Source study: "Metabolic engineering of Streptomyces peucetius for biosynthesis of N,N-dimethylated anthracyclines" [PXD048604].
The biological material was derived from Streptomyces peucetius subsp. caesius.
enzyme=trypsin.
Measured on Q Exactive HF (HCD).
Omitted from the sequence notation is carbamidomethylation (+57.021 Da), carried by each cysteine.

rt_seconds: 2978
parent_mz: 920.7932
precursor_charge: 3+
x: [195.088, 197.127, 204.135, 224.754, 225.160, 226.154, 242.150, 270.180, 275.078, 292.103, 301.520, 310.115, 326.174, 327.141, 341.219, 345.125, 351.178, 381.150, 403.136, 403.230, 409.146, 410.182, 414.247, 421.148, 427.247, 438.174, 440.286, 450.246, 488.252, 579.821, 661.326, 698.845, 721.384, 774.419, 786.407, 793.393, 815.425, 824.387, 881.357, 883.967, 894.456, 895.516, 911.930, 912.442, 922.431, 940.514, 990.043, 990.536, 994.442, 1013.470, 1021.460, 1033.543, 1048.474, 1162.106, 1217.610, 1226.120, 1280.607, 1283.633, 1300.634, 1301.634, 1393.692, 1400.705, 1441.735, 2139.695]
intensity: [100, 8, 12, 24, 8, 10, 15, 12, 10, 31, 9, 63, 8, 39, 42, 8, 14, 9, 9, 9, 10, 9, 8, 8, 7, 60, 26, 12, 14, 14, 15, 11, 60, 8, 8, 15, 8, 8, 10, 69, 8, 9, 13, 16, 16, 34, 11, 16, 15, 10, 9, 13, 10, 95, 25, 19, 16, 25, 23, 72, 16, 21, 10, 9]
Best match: GHDQPCSVLPVEPWPHAWPRPAAR
Match probability: 90%
Modified residues: only the fixed ones
Monoisotopic mass: 2759.3503 Da
Precursor mass error: +2.7 ppm
Bond coverage: 10 of 23
Labelled peaks: 195.088 b2, 197.127 internal PV, 292.103 b3-18, 310.115 b3, 326.174 internal PVE, 345.125 internal PCS, 381.150 internal HDQ, 410.182 a4, 414.247 y4, 421.148 b4-17, 427.247 y7(2+), 438.174 b4, 579.821 y10(2+), 721.384 y12(2+), 881.357 b8, 883.967 y15(2+), 940.514 y16(2+), 990.043 y17(2+), 990.536 y17(2+)+i, 994.442 b9, 1162.106 y20(2+), 1217.610 y21-17(2+), 1226.120 y21(2+), 1283.633 y22(2+)